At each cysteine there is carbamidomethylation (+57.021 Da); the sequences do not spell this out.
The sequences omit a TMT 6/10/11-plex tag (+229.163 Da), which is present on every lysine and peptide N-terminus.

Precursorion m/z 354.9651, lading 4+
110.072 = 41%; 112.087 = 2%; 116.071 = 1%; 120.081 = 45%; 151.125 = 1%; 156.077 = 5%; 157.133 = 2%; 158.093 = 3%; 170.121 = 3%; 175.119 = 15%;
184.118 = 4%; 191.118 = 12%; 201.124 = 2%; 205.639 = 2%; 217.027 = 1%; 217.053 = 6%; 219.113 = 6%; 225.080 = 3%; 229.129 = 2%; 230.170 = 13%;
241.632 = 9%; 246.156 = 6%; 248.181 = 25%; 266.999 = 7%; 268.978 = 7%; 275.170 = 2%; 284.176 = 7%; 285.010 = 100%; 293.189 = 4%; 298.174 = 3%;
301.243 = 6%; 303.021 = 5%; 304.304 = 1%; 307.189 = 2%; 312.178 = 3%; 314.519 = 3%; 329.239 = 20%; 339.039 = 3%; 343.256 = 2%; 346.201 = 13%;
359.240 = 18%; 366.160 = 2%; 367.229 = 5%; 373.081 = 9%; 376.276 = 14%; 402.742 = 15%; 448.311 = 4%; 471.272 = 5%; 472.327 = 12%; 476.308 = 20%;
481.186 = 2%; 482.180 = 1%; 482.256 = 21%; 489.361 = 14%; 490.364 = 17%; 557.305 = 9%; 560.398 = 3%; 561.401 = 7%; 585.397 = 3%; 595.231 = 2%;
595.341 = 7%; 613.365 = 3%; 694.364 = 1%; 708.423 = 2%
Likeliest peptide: HDIIGEFK (prob. 80%)
Ions assigned: 376.276 y1 | 367.229 b1 | 184.118 b1^2+ | 482.256 b2 | 241.632 b2^2+ | 595.341 b3 | 298.174 b3^2+ | 708.423 b4 | 346.201 y4-H2O^2+ | 402.742 y5-H2O^2+ | 110.072 imm. H | 120.081 imm. F | 230.170 whole tag

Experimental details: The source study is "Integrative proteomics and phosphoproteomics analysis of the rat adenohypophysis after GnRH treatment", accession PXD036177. Material from Rattus norvegicus was analysed. Experimental condition: material: adenohypophysis; multiplexed conditions: negative control and GnRH (gonadorelin) treated. Cleaved with trypsin. Acquired on Q Exactive HF with HCD.